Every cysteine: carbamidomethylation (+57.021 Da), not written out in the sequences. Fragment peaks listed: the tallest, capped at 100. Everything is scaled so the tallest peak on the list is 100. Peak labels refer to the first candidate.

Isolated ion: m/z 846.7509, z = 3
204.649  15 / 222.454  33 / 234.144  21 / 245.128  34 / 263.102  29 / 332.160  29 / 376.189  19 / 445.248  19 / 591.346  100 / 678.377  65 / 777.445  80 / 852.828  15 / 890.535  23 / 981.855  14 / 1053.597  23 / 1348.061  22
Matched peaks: 234.144 y_2, 245.128 internal-PF, 263.102 b_2, 332.160 internal-SPF, 376.189 b_3, 591.346 y_5, 678.377 y_6, 777.445 y_7, 890.535 y_8, 1053.597 y_9
Leading candidate: FDIFEGPFTQDSTYIVSPFISK, probability 0.90
Modifications: none | Formula: C121H172N24O36 | Calculated monoisotopic mass: 2537.2366 Da | Bond coverage: 8 of 21 | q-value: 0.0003 | Neutral mass: 2537.231 Da | Residues the ladder does not order: F1-D2, F4-T13, P18-I20, S21-K22

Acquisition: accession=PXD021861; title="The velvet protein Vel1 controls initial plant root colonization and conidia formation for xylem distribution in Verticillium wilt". The sample originates from Verticillium dahliae JR2. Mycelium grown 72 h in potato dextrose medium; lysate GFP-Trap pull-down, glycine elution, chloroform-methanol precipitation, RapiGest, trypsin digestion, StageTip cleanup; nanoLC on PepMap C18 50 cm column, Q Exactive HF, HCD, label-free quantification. Protease for the digest: trypsin. Data were collected on Q Exactive HF. Fragment m/z values are singly charged equivalents where a charge could be assigned, and as recorded otherwise.